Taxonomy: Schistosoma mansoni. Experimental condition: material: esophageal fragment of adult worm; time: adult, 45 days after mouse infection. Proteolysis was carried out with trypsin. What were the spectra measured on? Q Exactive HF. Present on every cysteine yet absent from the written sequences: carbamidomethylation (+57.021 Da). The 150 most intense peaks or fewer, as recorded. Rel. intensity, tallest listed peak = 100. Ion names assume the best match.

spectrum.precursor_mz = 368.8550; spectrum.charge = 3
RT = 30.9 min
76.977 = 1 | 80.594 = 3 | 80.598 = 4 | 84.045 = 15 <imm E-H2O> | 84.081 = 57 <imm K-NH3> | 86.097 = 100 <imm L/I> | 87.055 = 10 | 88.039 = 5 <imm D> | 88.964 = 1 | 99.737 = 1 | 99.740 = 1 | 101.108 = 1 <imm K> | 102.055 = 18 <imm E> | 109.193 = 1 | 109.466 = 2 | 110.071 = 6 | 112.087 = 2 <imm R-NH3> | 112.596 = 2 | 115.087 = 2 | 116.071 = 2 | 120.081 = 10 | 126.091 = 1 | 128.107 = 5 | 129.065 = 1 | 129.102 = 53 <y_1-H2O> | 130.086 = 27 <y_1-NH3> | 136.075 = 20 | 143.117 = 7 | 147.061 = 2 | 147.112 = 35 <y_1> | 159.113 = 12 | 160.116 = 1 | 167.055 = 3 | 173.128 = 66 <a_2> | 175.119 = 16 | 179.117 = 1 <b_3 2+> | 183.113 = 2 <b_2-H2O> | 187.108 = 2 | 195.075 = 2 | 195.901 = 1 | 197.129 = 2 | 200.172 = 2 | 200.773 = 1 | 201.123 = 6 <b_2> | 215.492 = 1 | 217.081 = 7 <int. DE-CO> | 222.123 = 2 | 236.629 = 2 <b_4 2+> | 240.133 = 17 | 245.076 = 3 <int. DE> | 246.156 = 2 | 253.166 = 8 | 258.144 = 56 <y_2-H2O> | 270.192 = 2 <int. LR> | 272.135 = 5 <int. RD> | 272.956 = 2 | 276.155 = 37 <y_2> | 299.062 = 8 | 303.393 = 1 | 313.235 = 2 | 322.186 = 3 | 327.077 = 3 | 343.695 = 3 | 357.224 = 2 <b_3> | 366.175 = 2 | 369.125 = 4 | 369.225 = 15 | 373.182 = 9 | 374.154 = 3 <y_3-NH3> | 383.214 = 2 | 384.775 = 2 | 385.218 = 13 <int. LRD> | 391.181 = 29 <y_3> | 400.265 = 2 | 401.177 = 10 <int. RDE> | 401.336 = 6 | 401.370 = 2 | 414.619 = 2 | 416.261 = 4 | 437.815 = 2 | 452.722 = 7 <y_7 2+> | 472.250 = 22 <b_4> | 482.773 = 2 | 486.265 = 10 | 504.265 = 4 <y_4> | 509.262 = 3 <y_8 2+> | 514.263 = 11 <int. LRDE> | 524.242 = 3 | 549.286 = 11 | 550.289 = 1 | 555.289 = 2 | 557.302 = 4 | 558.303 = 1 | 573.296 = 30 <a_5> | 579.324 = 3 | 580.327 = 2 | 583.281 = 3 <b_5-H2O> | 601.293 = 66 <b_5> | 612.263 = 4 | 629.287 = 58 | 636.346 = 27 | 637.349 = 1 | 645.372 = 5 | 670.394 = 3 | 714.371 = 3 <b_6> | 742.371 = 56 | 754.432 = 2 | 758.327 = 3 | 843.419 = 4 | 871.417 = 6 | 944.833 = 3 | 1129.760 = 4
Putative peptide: SLRDELDEK
Estimated confidence: confident, 99%
Alternative assignments: none
Mods: none | Chemical formula: C45H77N13O19 | Calculated monoisotopic mass: 1103.5459 Da | Intensity explained: 62% | Bonds covered: 8 of 8 | Species: Schistosoma mansoni | Neutral mass: 1103.543 Da